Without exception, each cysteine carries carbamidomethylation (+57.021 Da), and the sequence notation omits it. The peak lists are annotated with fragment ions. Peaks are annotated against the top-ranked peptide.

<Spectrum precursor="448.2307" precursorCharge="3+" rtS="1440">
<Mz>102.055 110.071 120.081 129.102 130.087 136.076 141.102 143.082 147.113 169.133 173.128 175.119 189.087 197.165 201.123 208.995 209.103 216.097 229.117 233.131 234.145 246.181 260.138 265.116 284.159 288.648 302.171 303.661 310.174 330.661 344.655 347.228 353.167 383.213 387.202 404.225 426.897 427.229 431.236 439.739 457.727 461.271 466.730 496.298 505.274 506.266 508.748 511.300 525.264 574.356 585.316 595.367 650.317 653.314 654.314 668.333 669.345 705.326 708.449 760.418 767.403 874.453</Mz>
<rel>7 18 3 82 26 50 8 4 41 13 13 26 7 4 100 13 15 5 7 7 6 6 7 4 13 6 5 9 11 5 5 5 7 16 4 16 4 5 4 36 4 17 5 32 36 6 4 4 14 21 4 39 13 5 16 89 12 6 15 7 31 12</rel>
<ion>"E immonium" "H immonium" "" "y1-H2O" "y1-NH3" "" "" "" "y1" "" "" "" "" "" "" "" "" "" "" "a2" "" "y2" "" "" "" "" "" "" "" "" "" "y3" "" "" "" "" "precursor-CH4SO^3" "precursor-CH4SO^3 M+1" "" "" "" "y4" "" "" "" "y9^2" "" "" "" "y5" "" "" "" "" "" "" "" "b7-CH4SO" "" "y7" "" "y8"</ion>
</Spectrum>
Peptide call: M(ox)IAHNGEINTVK
Chance of being right: 0.99
Competing matches: none
Mods: oxidation on M1
Elemental formula: C56H95N17O19S
Calculated mass: 1341.6711 Da
Mass error: -0.6 ppm
Cleavages seen: 8 of 11
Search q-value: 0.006
Observed mass: 1341.670 Da
Stretches of unproven order: M1-A3, G6-E7

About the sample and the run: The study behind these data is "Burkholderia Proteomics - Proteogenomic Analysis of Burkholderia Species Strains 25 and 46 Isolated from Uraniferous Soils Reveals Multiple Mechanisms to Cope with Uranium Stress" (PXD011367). The analysed material came from Burkholderia sp. H5.7(2011). Experimental condition: strain: SRS-46; genome: SAMN08567954; material: cells; treatment: untreated (no uranium); dose: 0 µM uranium; time: 1 day; medium: 4 M medium with 0.04% yeast extract. Cleavage enzyme: trypsin. Mass spectrometer: Q Exactive.